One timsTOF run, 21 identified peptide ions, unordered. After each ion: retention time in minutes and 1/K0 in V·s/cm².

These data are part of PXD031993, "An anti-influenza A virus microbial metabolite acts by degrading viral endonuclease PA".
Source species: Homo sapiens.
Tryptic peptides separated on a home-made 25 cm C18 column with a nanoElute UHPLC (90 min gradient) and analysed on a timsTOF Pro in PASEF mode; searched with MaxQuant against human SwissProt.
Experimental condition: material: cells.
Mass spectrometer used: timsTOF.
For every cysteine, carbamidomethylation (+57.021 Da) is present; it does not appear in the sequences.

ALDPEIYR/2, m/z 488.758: 28.2 min, 1/K0 0.825
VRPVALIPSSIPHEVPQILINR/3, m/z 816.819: 69.5 min, 1/K0 1.015
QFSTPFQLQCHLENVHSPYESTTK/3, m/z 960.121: 51.6 min, 1/K0 1.075
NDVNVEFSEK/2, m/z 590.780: 23.5 min, 1/K0 0.897
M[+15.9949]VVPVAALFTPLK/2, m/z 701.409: 79.9 min, 1/K0 0.985
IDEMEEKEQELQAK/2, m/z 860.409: 20.4 min, 1/K0 1.130
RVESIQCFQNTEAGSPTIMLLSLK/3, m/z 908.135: 72.6 min, 1/K0 1.014
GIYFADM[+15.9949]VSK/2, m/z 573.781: 36.6 min, 1/K0 0.902
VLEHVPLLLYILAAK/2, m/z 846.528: 86.3 min, 1/K0 1.139
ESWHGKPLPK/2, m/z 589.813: 9.4 min, 1/K0 0.911
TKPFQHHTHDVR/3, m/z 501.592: 6.3 min, 1/K0 0.816
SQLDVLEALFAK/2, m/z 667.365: 85.0 min, 1/K0 0.966
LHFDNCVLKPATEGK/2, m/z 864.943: 29.5 min, 1/K0 1.096
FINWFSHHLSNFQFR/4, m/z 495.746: 64.6 min, 1/K0 0.801
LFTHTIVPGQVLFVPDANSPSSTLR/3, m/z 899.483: 71.7 min, 1/K0 0.998
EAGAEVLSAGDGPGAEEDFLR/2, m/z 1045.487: 56.5 min, 1/K0 1.214
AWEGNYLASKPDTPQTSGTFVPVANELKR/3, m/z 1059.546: 53.2 min, 1/K0 1.079
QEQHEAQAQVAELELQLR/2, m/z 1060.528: 48.6 min, 1/K0 1.221
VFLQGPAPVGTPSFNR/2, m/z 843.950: 55.5 min, 1/K0 1.080
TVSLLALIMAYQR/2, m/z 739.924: 89.1 min, 1/K0 1.084
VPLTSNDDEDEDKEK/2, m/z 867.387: 9.3 min, 1/K0 1.076